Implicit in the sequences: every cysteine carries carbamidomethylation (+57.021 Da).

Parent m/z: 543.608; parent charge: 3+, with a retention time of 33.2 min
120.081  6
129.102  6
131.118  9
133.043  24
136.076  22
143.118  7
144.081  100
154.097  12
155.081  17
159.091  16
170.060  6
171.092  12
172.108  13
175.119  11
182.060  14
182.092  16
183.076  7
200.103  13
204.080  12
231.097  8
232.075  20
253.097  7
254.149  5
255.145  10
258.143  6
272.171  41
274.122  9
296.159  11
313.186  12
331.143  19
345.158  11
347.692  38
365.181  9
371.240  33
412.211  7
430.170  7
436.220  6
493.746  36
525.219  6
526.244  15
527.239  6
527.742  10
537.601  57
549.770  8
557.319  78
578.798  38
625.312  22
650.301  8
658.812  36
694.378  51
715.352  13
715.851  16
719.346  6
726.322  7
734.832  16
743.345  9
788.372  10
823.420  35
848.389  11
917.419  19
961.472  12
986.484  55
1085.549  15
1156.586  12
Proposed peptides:
#1 QALCAVYEHWVPR | highly likely
Mods: only the fixed ones | Formula: C74H109N21O19S | Theoretical neutral mass: 1627.7929 Da | Matched intensity: 74% | Protein match: UDP-glucose 6-dehydrogenase (UGDH, O60701) | Position in protein: 193-205 | Observed mass: 1627.802 Da
Annotated peaks:
mz,ion
133.04,C(cam) immonium
136.08,Y immonium
159.09,W immonium
172.11,a2
175.12,y1
182.09,b2-H2O
183.08,b2-NH3
200.10,b2
204.08,int(CA-CO)
232.08,int(CA)
255.15,y2-NH3
272.17,y2
274.12,int(LC)
296.16,b3-NH3
313.19,b3
331.14,int(CAV)
345.16,int(ALC)
347.69,y5++
371.24,y3
412.21,y6++
430.17,int(YEH)
493.75,y7++
526.24,b5-H2O
527.74,b9-H2O++
537.60,p-H2O+++
557.32,y4
578.80,y9++
625.31,b6-H2O
650.30,y10-NH3++
658.81,y10++
694.38,y5
715.35,y11++
715.85,y11++ M+1
788.37,b7-H2O
823.42,y6
917.42,b8-H2O
986.48,y7
1085.55,y8
1156.59,y9

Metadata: The sample analysed here came from Homo sapiens. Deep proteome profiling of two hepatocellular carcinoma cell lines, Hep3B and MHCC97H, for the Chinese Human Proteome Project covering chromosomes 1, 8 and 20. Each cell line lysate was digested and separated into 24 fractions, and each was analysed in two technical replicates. Sample conditions: run type: fraction series; strain: MHCC97H; material: cells; health: hepatocellular carcinoma; method: Q Exactive, data-dependent LC-MS/MS; fraction: fraction 13. Spectra were acquired by HCD fragmentation.